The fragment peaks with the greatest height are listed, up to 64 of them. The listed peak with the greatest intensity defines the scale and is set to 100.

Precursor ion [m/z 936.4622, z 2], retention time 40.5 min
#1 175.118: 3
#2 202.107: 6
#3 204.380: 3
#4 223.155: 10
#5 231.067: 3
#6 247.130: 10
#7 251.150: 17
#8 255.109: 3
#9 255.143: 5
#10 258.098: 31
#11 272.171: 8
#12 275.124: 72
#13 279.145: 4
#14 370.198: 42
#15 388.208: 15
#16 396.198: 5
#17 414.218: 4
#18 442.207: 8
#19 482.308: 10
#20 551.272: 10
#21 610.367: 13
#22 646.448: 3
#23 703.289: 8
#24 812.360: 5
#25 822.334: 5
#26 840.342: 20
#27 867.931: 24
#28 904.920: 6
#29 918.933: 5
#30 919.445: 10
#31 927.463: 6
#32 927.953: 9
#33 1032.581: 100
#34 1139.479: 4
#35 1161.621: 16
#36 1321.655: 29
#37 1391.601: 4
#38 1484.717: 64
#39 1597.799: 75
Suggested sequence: HHLYC[Carbamidomethyl]EPPVEQPLPR (confidence 99%)
PTMs: carbamidomethylation on C5; Formula: C84H126N24O23S; Error: -2.7 ppm; Intensity explained: 83%; Bonds covered: 10 of 14; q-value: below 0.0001; Observed mass: 1870.910 Da
Peaks accounted for: 1032.581 is y9, 1597.799 is y13, 275.124 is b2, 1484.717 is y12, 370.198 is b3-H2O, 1321.655 is y11, 867.931 is y14 2+, 840.342 is b6, 251.150 is int. HL, 1161.621 is y10, 388.208 is b3, 610.367 is y5, 551.272 is b4, 247.130 is a2, 223.155 is int. HL-CO, 482.308 is y4, 927.953 is parent-NH3 2+, 272.171 is y2, 927.463 is parent-H2O 2+, 255.143 is y2-NH3, 822.334 is b6-H2O, 175.118 is y1

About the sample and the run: The specimen is from Homo sapiens. Sample conditions: material: retinal pigment epithelium, organelle-enriched fraction; clinical group: early AMD (Minnesota Grading System stage 2). The protease used was trypsin. Instrument | Orbitrap Fusion Lumos.